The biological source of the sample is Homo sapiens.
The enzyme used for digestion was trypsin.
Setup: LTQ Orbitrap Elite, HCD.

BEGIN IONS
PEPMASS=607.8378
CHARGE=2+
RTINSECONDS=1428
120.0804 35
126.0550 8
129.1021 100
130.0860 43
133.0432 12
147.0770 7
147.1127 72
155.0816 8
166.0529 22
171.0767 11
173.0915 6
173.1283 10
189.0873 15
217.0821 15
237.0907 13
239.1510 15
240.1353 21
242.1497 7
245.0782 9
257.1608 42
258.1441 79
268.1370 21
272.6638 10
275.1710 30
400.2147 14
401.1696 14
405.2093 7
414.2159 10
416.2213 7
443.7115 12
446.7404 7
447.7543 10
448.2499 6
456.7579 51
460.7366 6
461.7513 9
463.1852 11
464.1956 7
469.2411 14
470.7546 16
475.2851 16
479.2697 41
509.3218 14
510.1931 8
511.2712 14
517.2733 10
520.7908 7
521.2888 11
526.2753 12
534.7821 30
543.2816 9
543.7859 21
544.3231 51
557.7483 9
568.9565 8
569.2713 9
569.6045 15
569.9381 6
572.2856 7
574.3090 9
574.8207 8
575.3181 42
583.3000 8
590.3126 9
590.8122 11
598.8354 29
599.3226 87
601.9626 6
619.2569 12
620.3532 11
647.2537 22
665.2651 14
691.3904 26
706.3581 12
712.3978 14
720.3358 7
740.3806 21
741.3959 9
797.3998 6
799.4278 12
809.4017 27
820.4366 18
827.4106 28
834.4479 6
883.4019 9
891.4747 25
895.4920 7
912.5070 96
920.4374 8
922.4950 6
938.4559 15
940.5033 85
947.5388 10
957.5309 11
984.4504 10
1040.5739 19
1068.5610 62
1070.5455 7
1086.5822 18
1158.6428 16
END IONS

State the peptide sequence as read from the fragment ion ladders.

Precursor: m/z 607.8378; charge: 2+; neutral mass: 1213.661 Da.

y series, read from the C-terminus, starting from water plus a proton (19.018):
y1 147.1127: +128.0949 = K
y2 275.1710: +128.0583 = Q
y4 475.2851: +200.1141 = possibly L/I + S, or T + V (order not shown)
y6 706.3581: +231.0730 = possibly A + C(+57.02) (order not shown)
y7 834.4479: +128.0898 = K
y8 947.5388: +113.0909 = L/I
Last y -> MH+ (whole peptide): 267.13 = a gap (residues unknown)

b series | from N-terminus | start H+ (1.007):
b? 268.1370: +267.1297 = a gap (residues unknown)
b? 509.3218: +241.1848 = possibly K + L/I (order not shown)
b? 740.3806: +231.0588 = possibly A + C(+57.02) (order not shown)
b? 827.4106: +87.0300 = S
b? 940.5033: +113.0927 = L/I
b? 1068.5610: +128.0577 = Q
From: last b ion; to: whole peptide (MH+ - H2O); difference: 128.10 = K

So far the sequence reads <267.1297>LK<231.0588>SLQK, with masses in place of the unread parts. Each L may be isoleucine.

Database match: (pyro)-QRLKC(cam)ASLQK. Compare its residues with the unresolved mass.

(pyro)-QR weighs 267.133, for the gap of 267.1297.
C(cam)A weighs 231.068, for the gap of 231.0588.
Its calculated mass is 1213.660 Da, and the precursor gives 1213.661.

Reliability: 99%
Peak annotations: 129.10 y1-H2O, 130.09 y1-NH3, 133.04 immonium C(cam), 147.11 y1, 257.16 y2-H2O, 258.14 y2-NH3, 268.14 b2, 275.17 y2, 405.21 b7-H2O(2+), 414.22 b7(2+), 461.75 b8-H2O(2+), 470.75 b8(2+), 475.29 y4, 509.32 b4, 526.28 b9-NH3(2+), 534.78 b9(2+), 598.84 p-H2O(2+), 599.32 p-NH3(2+), 706.36 y6, 740.38 b6, 799.43 a7, 809.40 b7-H2O, 827.41 b7, 834.45 y7, 912.51 a8, 922.50 b8-H2O, 940.50 b8, 947.54 y8, 1068.56 b9